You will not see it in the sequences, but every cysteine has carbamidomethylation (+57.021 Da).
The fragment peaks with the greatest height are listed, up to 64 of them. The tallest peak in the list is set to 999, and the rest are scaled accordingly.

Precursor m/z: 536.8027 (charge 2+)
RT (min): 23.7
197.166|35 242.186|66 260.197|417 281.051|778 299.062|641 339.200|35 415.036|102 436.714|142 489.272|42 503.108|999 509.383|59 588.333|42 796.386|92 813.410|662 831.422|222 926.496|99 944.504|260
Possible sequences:
1) KLNEVNDLK: high, 99%
Mods: none; Theoretical neutral mass: 1071.5924 Da; Error: -1.5 ppm; Share of listed intensity explained: 41%; Backbone bonds with an ion: 6 of 8; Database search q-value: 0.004; Observed mass: 1071.591 Da; Residues the ladder does not order: N3-E4, N6-D7
Fragment assignments:
242.186: b(2)
260.197: y(2)
339.200: b(3)-NH3
489.272: y(4)
588.333: y(5)
796.386: b(7)-NH3
813.410: b(7)
831.422: y(7)
926.496: b(8)
944.504: y(8)

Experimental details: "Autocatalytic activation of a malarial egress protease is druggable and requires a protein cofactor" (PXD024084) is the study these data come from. Sample from Plasmodium falciparum 3D7. Sample details: material: schizonts (in human erythrocytes); extract: anti-HA immunoprecipitate, SDS-PAGE gel band; fraction: gel band J. Protease: trypsin. MS instrument: Orbitrap Fusion Lumos | fragmentation: CID.